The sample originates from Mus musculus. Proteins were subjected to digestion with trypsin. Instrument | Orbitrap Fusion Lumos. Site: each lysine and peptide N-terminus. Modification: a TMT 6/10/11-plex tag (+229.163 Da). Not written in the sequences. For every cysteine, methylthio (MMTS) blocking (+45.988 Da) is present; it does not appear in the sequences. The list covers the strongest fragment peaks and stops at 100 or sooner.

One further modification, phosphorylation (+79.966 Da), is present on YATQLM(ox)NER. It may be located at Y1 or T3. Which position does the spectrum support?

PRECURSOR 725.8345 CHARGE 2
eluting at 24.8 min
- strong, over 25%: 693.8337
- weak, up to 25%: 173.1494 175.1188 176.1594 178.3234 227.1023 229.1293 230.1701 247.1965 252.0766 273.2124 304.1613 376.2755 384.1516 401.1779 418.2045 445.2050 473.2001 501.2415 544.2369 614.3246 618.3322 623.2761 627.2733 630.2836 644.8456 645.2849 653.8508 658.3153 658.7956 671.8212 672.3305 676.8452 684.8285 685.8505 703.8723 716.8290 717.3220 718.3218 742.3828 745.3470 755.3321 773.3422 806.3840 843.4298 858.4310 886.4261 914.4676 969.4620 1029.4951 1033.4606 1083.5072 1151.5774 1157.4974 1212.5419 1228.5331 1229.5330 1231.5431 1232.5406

Y1 carries the modification: Y(ph)ATQLM(ox)NER. When tested against b(1) at 473.2001 and b(2) at 544.2369, the placement at Y1 holds and the placement at T3 does not.

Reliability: 0.99
Ions assigned: 175.1188 (y(1)), 304.1613 (y(2)), 418.2045 (y(3)), 806.3840 (y(6)), 473.2001 (b(1)), 544.2369 (b(2)), 645.2849 (b(3)), 773.3422 (b(4)), 886.4261 (b(5)), 1033.4606 (b(6)), 401.1779 (y(3)-NH3), 501.2415 (y(4)-CH4SO), 614.3246 (y(5)-CH4SO), 742.3828 (y(6)-CH4SO), 843.4298 (y(7)-CH4SO), 914.4676 (y(8)-CH4SO), 627.2733 (b(3)-H2O), 755.3321 (b(4)-H2O), 969.4620 (b(6)-CH4SO), 1083.5072 (b(7)-CH4SO), 1212.5419 (b(8)-CH4SO), 445.2050 (a(1)), 745.3470 (a(4)), 858.4310 (a(5)), 676.8452 (prec-H3PO4²⁺), 693.8337 (prec-CH4SO²⁺), 716.8290 (prec-H2O²⁺), 717.3220 (prec-NH3²⁺), 230.1701 (intact tag)